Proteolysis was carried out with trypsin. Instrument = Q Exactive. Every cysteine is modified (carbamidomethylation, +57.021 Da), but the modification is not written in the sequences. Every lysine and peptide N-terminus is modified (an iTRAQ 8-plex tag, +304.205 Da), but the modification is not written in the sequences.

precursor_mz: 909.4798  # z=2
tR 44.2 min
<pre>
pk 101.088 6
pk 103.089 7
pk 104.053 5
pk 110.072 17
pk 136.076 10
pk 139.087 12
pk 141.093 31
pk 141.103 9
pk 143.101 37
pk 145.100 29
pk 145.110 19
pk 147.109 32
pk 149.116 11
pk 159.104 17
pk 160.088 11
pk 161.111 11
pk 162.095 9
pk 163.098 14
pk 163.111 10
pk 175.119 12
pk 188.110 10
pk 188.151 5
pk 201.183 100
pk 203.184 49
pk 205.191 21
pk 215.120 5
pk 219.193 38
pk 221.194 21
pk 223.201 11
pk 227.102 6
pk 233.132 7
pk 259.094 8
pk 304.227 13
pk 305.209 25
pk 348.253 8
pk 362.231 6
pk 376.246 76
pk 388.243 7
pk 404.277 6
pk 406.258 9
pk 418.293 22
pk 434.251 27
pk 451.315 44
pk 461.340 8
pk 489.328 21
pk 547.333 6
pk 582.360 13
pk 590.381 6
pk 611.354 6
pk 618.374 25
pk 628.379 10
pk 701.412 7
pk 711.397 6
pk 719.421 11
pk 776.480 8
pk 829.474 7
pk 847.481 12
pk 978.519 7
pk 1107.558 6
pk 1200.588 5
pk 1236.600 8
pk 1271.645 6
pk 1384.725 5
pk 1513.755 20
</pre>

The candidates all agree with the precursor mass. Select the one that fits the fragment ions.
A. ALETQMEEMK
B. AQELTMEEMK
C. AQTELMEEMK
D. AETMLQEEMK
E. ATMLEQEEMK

ALETQMEEMK, option A.

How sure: secure
Fragment annotation: [(451.315, "y1"), (582.360, "y2"), (711.397, "y3"), (1200.588, "y7"), (376.246, "b1"), (489.328, "b2"), (618.374, "b3"), (719.421, "b4"), (847.481, "b5"), (978.519, "b6"), (1107.558, "b7"), (1236.600, "b8"), (701.412, "b4-H2O"), (829.474, "b5-H2O"), (348.253, "a1"), (461.340, "a2"), (590.381, "a3"), (104.053, "immonium M"), (305.209, "tag ion")]